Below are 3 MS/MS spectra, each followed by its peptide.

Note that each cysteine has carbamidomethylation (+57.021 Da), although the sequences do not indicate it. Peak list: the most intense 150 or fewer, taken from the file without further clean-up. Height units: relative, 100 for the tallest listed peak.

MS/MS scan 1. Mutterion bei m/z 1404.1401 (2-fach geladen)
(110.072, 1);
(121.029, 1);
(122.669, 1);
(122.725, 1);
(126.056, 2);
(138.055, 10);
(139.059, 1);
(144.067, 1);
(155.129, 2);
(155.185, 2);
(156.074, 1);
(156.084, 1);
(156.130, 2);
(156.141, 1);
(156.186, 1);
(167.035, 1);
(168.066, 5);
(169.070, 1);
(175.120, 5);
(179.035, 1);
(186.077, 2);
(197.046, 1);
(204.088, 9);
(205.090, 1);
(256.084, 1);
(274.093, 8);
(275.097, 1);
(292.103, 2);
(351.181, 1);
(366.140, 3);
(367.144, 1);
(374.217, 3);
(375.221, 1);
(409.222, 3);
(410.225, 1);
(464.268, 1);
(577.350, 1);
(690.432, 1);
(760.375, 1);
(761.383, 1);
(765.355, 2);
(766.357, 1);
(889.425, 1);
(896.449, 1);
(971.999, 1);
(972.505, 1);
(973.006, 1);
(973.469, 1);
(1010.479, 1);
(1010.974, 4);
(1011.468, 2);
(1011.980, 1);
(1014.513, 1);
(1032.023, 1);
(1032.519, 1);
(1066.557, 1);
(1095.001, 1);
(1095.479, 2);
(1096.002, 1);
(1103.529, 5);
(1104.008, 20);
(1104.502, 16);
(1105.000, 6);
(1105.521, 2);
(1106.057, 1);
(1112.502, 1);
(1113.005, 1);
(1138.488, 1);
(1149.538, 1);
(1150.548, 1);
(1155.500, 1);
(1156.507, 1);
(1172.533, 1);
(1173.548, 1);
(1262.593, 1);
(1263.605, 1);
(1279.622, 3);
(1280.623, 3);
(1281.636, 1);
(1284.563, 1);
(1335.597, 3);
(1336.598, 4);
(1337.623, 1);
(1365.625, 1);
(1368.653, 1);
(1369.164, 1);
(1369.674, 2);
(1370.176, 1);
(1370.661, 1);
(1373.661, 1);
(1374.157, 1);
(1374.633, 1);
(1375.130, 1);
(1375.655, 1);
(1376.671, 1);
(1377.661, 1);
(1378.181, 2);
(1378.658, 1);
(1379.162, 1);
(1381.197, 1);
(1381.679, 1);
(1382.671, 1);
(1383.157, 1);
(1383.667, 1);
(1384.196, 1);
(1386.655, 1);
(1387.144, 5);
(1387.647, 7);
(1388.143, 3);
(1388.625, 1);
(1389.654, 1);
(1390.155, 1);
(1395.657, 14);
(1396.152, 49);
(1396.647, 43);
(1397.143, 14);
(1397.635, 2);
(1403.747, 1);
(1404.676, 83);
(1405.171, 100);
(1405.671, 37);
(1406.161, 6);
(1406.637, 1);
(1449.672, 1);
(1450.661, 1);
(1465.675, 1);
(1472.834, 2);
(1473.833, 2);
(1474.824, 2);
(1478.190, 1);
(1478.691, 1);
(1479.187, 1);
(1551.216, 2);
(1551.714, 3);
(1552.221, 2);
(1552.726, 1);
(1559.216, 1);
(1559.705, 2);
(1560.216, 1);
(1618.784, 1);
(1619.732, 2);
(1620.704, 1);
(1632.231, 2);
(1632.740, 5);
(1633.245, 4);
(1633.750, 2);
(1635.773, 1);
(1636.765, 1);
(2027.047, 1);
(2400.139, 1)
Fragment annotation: 175.120 y1 | 374.217 y3 | 375.221 y3+i | 760.375 y6 | 761.383 y6+i | 889.425 y7 | 1010.479 y18^2 | 1095.001 y20-17^2 | 1155.500 b12-17 | 1156.507 b12-17+i | 1172.533 b12 | 1262.593 y10-17 | 1263.605 y10-17+i | 1279.622 y10 | 1280.623 y10+i | 1281.636 y10+2i | 1395.657 precursor-17^2 | 1635.773 y14 | 1636.765 y14+i
Top candidate: QISGTDGEGNNVPSGDFSREWAEAQR
Confidence in the match: highly likely
Next best: none
Theoretical neutral mass: 2806.2543 Da
Error: +4.0 ppm
Bonds covered: 7 of 25
Taxon: Homo sapiens

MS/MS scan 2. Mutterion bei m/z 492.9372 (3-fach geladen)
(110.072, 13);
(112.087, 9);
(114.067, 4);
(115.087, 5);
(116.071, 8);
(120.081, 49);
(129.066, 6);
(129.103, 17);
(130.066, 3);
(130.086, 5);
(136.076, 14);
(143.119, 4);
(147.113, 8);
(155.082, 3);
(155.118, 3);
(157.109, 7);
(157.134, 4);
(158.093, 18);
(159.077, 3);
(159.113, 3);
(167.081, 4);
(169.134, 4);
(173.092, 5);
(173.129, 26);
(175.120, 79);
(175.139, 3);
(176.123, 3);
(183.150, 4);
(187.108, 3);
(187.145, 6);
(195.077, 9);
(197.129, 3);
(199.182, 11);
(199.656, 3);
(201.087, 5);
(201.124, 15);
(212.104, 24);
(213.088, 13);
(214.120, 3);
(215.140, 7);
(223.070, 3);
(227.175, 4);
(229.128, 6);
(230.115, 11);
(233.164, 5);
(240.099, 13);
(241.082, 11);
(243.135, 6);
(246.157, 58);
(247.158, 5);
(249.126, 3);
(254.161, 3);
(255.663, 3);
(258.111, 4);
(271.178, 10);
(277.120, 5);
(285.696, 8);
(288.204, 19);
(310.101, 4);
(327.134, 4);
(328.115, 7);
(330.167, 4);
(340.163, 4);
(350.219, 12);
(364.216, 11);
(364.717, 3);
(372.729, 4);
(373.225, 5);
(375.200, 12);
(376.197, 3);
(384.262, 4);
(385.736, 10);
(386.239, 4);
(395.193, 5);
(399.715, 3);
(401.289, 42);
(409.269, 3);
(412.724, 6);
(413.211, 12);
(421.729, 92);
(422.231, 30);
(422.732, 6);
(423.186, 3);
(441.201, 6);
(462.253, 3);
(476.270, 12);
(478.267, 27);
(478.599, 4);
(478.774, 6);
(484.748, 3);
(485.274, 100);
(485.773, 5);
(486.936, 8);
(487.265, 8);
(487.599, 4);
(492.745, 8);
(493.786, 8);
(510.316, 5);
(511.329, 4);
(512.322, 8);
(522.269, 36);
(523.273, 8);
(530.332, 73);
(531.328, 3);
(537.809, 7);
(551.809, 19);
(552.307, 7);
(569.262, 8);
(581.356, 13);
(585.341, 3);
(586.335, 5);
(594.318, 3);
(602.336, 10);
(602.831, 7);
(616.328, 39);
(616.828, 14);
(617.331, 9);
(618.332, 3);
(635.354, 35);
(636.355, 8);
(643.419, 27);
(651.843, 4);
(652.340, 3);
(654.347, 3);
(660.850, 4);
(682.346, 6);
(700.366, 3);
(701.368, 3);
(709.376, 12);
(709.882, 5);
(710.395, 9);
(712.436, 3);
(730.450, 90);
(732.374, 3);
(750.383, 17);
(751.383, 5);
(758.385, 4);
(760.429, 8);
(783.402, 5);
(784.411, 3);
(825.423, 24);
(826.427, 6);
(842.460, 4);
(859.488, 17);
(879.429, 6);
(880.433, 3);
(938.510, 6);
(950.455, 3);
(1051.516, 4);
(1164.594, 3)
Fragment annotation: 112.087 immonium R-17 | 120.081 immonium F | 155.082 internal-TA-18 | 157.109 b2^2 | 158.093 y1-17 | 173.092 internal-TA | 175.120 y1 | 176.123 y1+i | 187.145 internal-LT-28 | 197.129 internal-LT-18 | 201.087 internal-AE | 215.140 internal-LT | 229.128 y2-17 | 246.157 y2 | 247.158 y2+i | 249.126 internal-FE-28 | 255.663 b4-17^2 | 277.120 internal-FE | 364.216 b6^2 | 364.717 b6^2+i | 375.200 y3 | 409.269 b3-17 | 412.724 b7-18^2 | 413.211 b7-17^2 | 421.729 b7^2 | 422.231 b7^2+i | 422.732 b7^2+2i | 478.267 b8^2 | 486.936 precursor-18^3 | 510.316 b4-17 | 522.269 y4 | 523.273 y4+i | 551.809 b9^2 | 552.307 b9^2+i | 581.356 b5-17 | 616.328 b10^2 | 616.828 b10^2+i | 617.331 b10^2+2i | 635.354 y5 | 636.355 y5+i | 651.843 b11^2 | 652.340 b11^2+i | 660.850 y11^2 | 710.395 b6-17 | 732.374 y6-18 | 750.383 y6 | 751.383 y6+i | 825.423 b7-17 | 826.427 b7-17+i | 842.460 b7 | 879.429 y7 | 880.433 y7+i | 938.510 b8-17 | 950.455 y8 | 1051.516 y9 | 1164.594 y10
Top candidate: RRLTAEDLFEAR
Confidence in the match: almost certain
Next best: none
Theoretical neutral mass: 1475.7845 Da
Error: +3.6 ppm
Bonds covered: 11 of 11
Taxon: Homo sapiens

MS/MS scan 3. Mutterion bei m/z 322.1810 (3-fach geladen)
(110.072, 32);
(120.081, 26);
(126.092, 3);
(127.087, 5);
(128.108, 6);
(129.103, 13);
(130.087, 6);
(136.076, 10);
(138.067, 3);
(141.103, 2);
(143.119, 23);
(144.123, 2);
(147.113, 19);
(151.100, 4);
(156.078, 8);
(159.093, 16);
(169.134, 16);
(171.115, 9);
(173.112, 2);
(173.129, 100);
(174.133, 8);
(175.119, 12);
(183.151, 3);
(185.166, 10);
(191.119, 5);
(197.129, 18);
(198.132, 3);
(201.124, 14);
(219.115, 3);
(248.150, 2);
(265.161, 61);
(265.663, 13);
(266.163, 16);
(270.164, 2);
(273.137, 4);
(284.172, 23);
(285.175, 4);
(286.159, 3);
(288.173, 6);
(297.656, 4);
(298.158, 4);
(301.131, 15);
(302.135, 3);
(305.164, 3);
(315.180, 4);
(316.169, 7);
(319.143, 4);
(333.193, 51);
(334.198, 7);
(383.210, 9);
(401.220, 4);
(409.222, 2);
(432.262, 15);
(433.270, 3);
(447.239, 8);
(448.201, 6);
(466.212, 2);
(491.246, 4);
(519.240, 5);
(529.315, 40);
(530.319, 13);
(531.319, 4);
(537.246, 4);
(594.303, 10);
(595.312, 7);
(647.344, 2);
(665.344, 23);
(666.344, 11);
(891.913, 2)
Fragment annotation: 110.072 immonium H | 120.081 immonium F | 129.103 y1-18 | 130.087 y1-17 | 136.076 immonium Y | 147.113 y1 | 173.129 a2 | 174.133 a2+i | 201.124 b2 | 266.163 y2-18 | 284.172 y2 | 285.175 y2+i | 297.656 y4^2 | 447.239 y3 | 448.201 internal-FYH | 519.240 internal-AFYH | 594.303 y4 | 595.312 y4+i | 665.344 y5 | 666.344 y5+i
Top candidate: SLVAFYHK
Confidence in the match: almost certain
Next best: none
Theoretical neutral mass: 963.5178 Da
Error: +3.5 ppm
Bonds covered: 6 of 7
Taxon: Homo sapiens

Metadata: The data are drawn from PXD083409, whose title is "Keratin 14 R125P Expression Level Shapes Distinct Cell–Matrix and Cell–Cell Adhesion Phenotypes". Sample source (organism): Homo sapiens. Recorded for this sample: material: integrin adhesion complexes from keratinocytes; time: 72 h culture; extract: DTBP-crosslinked integrin adhesion complex isolation, in-gel trypsin digestion. The proteins underwent trypsin digestion. Mass spectrometer: Q Exactive HF.